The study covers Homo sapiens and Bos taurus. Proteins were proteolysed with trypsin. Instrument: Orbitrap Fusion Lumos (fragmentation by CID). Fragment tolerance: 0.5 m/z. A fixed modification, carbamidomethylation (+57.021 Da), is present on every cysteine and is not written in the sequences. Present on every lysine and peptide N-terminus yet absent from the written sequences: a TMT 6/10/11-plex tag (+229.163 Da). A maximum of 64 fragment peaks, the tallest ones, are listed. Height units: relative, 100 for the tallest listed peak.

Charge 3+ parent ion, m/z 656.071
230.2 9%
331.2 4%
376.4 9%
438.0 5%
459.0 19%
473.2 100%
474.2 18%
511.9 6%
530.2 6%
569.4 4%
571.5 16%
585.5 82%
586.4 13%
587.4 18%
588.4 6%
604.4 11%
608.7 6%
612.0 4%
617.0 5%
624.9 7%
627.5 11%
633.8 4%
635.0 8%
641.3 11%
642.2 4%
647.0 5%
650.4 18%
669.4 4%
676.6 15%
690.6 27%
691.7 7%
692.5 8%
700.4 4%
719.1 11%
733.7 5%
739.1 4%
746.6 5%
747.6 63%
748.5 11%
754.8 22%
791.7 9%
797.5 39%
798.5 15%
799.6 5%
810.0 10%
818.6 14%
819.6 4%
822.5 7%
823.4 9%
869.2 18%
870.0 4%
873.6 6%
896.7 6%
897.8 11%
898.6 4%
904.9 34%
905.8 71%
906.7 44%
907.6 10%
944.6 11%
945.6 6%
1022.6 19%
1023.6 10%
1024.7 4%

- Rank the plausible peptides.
  TQAGKPQPLNPK
Probability correct: 99%
Close rivals: n/a

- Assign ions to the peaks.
  y(2)+ or b(5)++: 473.2
b(7)++: 585.5
b(10)++: 747.6
y(5)+: 797.5
y(8)++ or b(9)++: 690.6
y(10)++: 754.8
y(7)+: 1022.6
prec-H2O+++: 650.4
y(3)+: 587.4
y(5)+ isotope: 798.5
y(11)++: 818.6
y(9)++: 719.1
b(5)+: 944.6
y(7)+ isotope: 1023.6
b(2)++: 230.2
y(1)+: 376.4
b(8)-H2O++: 624.9
y(3)+ isotope: 588.4
b(3)+: 530.2
b(5)+ isotope: 945.6
y(7)++: 511.9
b(1)+: 331.2
b(8)++: 633.8
y(4)+: 700.4

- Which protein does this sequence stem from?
  Beta-crystallin B2 (CRYBB2, P02522, Bos taurus), residues 7 to 18.

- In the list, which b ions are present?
  b1, b2, b3, b5, b7, b8 and b10.

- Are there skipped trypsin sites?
  Zero missed sites.

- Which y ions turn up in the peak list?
  y1, y3, y4, y5, y7, y9, y10 and y11.